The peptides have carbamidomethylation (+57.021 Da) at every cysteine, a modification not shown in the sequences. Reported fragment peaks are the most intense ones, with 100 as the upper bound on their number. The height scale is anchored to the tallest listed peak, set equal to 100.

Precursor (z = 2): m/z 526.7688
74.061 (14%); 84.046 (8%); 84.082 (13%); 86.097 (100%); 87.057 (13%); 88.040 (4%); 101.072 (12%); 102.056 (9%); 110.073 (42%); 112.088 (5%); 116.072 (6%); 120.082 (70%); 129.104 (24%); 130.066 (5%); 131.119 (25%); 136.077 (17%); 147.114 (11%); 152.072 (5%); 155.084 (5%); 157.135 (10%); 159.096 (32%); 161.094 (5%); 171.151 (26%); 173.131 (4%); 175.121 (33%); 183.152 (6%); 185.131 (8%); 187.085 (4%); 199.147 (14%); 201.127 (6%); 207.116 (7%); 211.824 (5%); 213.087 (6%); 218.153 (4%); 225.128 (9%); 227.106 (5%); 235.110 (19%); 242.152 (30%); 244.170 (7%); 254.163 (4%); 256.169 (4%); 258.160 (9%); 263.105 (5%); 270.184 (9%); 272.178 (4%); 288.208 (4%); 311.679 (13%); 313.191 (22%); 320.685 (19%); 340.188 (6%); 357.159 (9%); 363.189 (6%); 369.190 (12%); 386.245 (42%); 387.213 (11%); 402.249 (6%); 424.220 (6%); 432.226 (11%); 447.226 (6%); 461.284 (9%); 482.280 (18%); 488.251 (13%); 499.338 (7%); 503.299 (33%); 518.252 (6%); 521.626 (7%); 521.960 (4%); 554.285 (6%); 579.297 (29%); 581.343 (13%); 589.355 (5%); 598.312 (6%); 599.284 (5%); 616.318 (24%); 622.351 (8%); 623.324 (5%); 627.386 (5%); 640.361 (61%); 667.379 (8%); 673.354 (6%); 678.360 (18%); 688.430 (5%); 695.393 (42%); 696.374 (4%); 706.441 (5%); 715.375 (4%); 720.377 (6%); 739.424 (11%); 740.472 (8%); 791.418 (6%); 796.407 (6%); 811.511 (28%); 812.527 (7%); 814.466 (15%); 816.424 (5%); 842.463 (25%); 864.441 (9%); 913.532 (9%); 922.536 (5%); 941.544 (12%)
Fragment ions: y1 175.121; y4 432.226; y5 579.297; y6 678.360; y7 864.441; y7-NH3(2+) 424.220; b3-H2O 357.159; a2 161.094; parent-NH3(2+) 518.252; T immonium 74.061; E-H2O immonium 84.046; E immonium 102.056; R-NH3 immonium 112.088; F immonium 120.082
Sequence: STWVFGAER (confidence 85%)
Molecular formula: C48H69N13O14
Calculated mass: 1051.5087 Da
Explained intensity: 17%
Backbone bonds with an ion: 5 of 8
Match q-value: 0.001
Protein match: Periodic tryptophan protein 2 homolog (PWP2, Q15269)
Residues: 167-175
Precursor neutral mass: 1051.523 Da

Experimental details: The biological material was derived from Homo sapiens. The sample: strain: HK-2; material: cells. Cleavage enzyme: trypsin. Fragmentation: HCD; instrument: Q Exactive.